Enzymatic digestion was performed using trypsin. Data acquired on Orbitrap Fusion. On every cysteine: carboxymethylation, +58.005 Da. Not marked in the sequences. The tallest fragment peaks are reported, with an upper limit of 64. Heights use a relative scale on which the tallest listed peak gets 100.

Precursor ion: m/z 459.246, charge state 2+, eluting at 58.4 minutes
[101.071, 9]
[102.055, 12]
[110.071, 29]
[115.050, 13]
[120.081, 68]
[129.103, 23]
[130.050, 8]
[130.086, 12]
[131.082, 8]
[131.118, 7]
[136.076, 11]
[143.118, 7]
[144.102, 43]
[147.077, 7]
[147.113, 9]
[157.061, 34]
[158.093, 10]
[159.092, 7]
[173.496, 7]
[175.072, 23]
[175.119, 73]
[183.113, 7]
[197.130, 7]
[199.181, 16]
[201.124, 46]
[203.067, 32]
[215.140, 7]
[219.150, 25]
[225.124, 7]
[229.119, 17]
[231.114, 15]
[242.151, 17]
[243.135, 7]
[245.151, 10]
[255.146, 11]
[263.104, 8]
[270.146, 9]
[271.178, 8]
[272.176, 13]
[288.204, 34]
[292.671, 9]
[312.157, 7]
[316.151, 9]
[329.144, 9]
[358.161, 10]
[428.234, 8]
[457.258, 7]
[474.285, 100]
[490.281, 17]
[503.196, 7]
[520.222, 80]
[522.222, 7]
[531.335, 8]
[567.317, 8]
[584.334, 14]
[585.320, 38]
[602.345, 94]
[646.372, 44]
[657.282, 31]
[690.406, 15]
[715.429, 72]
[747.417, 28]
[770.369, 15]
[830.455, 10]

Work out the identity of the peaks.
101.071 imm(Q)
158.093 y1-17
159.092 imm(W)
175.072 a2
175.119 y1
203.067 b2
271.178 y2-17
288.204 y2
316.151 b3
428.234 internal LQW
457.258 y3-17
474.285 y3
584.334 y4-18
585.320 y4-17
602.345 y4
715.429 y5
830.455 y6

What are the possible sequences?
SDLQWLR - 0.99

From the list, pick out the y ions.
y1, y2, y3, y4, y5 and y6.